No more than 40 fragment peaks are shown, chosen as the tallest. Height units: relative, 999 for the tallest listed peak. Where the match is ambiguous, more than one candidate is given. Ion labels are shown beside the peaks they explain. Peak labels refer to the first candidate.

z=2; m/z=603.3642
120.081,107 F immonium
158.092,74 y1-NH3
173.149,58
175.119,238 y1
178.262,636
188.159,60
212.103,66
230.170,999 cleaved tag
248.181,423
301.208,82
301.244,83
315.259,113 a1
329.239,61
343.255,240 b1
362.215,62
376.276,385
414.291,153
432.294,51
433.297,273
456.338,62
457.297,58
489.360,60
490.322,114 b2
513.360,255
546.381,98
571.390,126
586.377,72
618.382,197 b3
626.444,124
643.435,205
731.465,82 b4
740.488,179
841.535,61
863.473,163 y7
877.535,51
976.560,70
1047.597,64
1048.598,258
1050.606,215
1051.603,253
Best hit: (+229.16)-LFQLTQAR
Match probability: 0.95
Close rivals: none close
Elemental formula: C52[13C]4H93N14[15N]O14
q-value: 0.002
Measured neutral mass: 1204.714 Da
Order not shown by the fragments: T5-A7

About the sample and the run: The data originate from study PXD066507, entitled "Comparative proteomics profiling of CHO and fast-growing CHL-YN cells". Sample species: Cricetulus griseus. Recorded for this sample: tmt channels: CHO-K1-IgG cells, CHL-YN-IgG cells, lung tissue (triplicates); fraction: 23. Proteolysis was carried out with trypsin. Peptides were fragmented with HCD and the spectra were recorded on Orbitrap Fusion Lumos.